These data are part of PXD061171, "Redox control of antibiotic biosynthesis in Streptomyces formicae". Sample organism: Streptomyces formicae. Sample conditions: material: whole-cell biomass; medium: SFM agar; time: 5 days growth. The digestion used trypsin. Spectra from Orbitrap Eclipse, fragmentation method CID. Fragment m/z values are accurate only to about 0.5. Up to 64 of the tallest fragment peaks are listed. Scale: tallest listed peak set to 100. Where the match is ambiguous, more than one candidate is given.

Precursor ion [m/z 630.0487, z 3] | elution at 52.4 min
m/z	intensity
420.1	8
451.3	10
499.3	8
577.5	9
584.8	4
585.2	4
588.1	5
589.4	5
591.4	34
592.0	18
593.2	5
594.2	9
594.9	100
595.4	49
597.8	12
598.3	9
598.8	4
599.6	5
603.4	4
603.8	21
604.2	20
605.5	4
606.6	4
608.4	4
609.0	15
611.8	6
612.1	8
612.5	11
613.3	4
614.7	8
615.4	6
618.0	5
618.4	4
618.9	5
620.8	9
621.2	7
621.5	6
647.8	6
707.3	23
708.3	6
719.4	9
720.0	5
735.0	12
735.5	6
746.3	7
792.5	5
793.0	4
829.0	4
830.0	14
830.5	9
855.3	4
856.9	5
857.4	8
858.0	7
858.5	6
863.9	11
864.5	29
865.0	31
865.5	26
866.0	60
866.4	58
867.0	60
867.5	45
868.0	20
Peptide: [TMTpro]-DTADALNK[TMTpro]K[TMTpro] [90%]
Modified residues: a TMTpro tag on the N-terminus, a TMTpro tag on K8 and a TMTpro tag on K9 | Chemical formula: C64[13C]21H145N15[15N]6O25 | Bond coverage: 3 of 8 | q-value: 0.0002 | Protein match: RNA helicase (KY5_3880, A0A291QBF1) | Protein's organism: Streptomyces formicae | Neutral mass: 1887.124 Da | Order not shown by the fragments: T2-D4, A5-K8
Interpreted peaks:
420.1 → b1
451.3 → y1
591.4 → y5++
707.3 → b4
708.3 → b4 M+1
719.4 → b8++
735.0 → y8++